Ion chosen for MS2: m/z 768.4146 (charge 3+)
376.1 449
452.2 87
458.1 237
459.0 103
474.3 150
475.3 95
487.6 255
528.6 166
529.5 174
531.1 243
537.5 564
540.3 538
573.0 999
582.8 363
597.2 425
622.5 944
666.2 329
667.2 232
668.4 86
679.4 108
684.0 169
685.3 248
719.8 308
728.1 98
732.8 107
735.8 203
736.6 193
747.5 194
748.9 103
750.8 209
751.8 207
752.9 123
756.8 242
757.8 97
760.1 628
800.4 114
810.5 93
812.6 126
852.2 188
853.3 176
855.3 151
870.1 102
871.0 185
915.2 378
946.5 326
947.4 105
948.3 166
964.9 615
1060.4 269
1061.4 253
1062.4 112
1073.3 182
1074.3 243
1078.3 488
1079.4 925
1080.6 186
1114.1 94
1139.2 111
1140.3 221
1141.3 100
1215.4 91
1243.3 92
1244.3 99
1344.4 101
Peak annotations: 376.1 -> y1; 946.5 -> y6; 474.3 -> b2; 537.5 -> b8(2+); 573.0 -> b9(2+); 679.4 -> b11(2+); 735.8 -> b12(2+); 915.2 -> b15(2+); 964.9 -> b16(2+); 947.4 -> y6+i
Putative peptide: [+229.1629]-DEFPGQAVANVIDENVK[+229.1629]
Conf.: 90%
Molecular formula: C96[13C]8H165N23[15N]2O33
Mass error: +0.4 ppm
Cleavages seen: 7 of 16
Protein: Interleukin-1 receptor-like 2 (IL1RL2, Q9HB29)
Location: 427-443
Observed mass: 2302.222 Da
Residues the ladder does not order: D1-E2, F3-V8, N10-V11, D13-N15

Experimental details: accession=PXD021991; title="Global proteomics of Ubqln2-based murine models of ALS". The study's record names Homo sapiens and Mus musculus. Experimental condition: material: hippocampus; tmt channels: Ubqln2 knockout and wild type littermates mixed; method: TMT10-plex SPS-MS3, Orbitrap Fusion; fraction: 6. Protein digestion was performed with trypsin. Peptide fragmentation: CID. Low-resolution MS/MS; allow 0.5 m/z on fragment masses.